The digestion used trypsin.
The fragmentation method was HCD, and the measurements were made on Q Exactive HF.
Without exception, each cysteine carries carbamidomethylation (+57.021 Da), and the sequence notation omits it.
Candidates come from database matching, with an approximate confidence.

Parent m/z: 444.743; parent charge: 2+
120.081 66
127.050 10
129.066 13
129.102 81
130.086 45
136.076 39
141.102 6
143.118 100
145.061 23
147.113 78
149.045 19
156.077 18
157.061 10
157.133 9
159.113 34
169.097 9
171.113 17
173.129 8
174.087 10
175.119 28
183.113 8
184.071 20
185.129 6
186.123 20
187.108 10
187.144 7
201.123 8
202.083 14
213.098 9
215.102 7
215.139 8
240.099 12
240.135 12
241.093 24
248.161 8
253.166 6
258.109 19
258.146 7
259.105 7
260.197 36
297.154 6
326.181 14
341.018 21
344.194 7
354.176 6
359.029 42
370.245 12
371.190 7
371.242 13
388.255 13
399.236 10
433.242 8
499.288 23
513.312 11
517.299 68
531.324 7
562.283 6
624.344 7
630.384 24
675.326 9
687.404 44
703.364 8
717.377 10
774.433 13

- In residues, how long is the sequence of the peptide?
  The peptide is 9 residues long.

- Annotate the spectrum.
  147.113 y1; 260.197 y2; 388.255 y3; 517.299 y4; 630.384 y5; 687.404 y6; 774.433 y7; 202.083 b3; 259.105 b4; 129.102 y1-H2O; 130.086 y1-NH3; 370.245 y3-H2O; 499.288 y4-H2O; 184.071 b3-H2O; 241.093 b4-H2O; 354.176 b5-H2O; 174.087 a3; 240.135 int. SGI-H2O; 258.146 int. SGI; 371.190 int. IEQ

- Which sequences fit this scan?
  1. GGSGIEQLK, 99%

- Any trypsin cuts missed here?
  Zero missed sites.

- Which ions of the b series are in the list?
  b3 and b4.

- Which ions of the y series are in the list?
  y1, y2, y3, y4, y5, y6 and y7.